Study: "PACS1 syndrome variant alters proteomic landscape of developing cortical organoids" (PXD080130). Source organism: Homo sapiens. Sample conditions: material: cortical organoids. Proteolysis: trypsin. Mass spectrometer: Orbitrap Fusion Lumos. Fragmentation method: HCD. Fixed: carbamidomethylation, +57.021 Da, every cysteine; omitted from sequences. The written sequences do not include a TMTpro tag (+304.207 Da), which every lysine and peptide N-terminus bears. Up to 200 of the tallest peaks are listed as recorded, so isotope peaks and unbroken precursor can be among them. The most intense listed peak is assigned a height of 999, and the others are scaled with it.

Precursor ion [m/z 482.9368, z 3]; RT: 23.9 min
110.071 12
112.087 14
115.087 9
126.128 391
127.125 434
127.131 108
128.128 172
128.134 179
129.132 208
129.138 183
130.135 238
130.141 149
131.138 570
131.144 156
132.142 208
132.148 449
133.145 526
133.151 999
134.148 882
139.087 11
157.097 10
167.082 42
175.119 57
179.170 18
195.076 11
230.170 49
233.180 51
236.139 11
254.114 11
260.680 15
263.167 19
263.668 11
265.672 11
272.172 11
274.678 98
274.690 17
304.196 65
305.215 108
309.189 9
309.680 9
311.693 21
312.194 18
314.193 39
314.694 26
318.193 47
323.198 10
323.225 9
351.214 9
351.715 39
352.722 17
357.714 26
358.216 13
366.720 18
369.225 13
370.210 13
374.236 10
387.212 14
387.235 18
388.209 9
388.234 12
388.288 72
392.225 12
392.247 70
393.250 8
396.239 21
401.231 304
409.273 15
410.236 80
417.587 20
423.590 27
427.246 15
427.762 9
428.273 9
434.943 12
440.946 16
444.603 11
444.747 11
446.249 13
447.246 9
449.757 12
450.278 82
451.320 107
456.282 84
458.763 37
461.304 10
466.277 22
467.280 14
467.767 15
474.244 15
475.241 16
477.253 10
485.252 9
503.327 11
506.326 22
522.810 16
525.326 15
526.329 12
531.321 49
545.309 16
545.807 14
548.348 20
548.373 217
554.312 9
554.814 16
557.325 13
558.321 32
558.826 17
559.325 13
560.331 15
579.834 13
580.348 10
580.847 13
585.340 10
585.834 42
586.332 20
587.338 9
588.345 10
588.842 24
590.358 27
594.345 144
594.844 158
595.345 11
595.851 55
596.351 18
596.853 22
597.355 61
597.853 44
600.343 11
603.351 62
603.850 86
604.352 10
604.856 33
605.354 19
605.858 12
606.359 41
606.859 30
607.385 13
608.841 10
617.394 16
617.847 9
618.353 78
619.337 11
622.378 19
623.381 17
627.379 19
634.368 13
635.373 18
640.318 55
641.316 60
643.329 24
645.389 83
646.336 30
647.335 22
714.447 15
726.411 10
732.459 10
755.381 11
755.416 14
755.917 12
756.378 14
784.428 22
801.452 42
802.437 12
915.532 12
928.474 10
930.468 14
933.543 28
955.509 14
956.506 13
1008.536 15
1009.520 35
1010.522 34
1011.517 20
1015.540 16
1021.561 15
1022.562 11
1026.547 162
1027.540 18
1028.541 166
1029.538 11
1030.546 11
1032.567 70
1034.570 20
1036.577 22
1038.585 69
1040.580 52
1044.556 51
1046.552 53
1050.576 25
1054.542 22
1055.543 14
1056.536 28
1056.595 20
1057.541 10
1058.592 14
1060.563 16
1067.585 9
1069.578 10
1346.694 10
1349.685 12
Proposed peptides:
1. SRSPS[+79.9663]PK	99%
Molecular formula: C47[13C]14H106N13[15N]4O20P
Share of listed intensity explained: 64%
Interpreted peaks: 133.151 = reporter ion, 134.148 = reporter ion, 131.138 = reporter ion, 133.145 = reporter ion, 132.148 = reporter ion, 127.125 = reporter ion, 126.128 = reporter ion, 401.231 = b5-H3PO4^2, 130.135 = reporter ion, 548.373 = y2, 129.132 = reporter ion, 132.142 = reporter ion, 129.138 = reporter ion, 128.134 = reporter ion, 128.128 = reporter ion, 131.144 = reporter ion, 130.141 = reporter ion, 127.131 = reporter ion, 305.215 = intact tag, 451.320 = y1, 274.678 = b2^2, 450.278 = prec-H3PO4^3, 618.353 = b3-NH3, 392.247 = b1, 531.321 = b2-NH3, 318.193 = b3^2, 801.452 = b5-H3PO4, 357.714 = b4-H2O^2, 548.348 = b2, 366.720 = b4^2, 274.690 = y2^2, 617.394 = y3-H3PO4, 714.447 = y4-H3PO4, 112.087 = Imm-R-NH3, 607.385 = a3, 358.216 = b4-H2O^2 M+1, 449.757 = b6-H3PO4^2, 265.672 = b2-H2O^2, 309.189 = b3-H2O^2, 309.680 = b3-NH3^2, 393.250 = b1 M+1